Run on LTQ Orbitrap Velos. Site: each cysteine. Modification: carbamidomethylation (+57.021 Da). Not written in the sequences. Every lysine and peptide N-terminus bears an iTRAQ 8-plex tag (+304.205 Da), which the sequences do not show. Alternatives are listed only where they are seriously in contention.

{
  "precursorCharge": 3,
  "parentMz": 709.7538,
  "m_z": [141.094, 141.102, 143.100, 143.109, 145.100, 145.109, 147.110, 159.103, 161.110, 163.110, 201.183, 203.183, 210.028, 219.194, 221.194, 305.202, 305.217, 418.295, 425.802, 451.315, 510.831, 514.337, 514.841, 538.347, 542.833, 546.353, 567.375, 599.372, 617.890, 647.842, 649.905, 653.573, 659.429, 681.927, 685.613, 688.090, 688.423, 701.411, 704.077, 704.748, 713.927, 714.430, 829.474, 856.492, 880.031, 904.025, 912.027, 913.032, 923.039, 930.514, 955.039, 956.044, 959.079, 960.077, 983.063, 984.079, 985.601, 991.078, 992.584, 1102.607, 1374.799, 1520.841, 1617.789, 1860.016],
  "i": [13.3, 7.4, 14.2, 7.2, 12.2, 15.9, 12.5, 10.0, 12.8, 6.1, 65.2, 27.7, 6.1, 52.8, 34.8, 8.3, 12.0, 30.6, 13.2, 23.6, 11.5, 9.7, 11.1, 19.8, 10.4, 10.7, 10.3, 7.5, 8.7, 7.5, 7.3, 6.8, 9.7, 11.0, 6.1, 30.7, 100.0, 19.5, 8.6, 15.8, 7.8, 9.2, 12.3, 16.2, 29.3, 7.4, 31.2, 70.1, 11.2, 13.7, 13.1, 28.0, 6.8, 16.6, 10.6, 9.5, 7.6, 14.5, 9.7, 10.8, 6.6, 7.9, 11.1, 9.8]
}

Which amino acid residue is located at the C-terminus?
Lysine, K.

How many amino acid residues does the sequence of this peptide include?
Residues: 10.

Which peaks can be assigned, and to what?
418.295 b1 | 425.802 b2(2+) | 451.315 y1 | 538.347 y2 | 542.833 b4(2+) | 599.372 b5(2+) | 688.423 prec-CH4SO(3+) | 701.411 y3 | 704.077 prec-NH3(3+) | 713.927 b7(2+) | 714.430 b7(2+)+i | 829.474 y4 | 930.514 y5

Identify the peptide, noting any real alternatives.
LKSM[Oxidation]LTQYSK
Confidence: confident
Close rivals: none

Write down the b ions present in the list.
b1, b2, b4, b5 and b7.

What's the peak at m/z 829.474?
The peak at m/z 829.474 belongs to y4, i.e. the last 4 residues (QYSK), charge 1+.

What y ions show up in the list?
y1, y2, y3, y4 and y5.

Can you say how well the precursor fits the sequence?
We calculate m/z 709.7585, so the error is -6.7 ppm.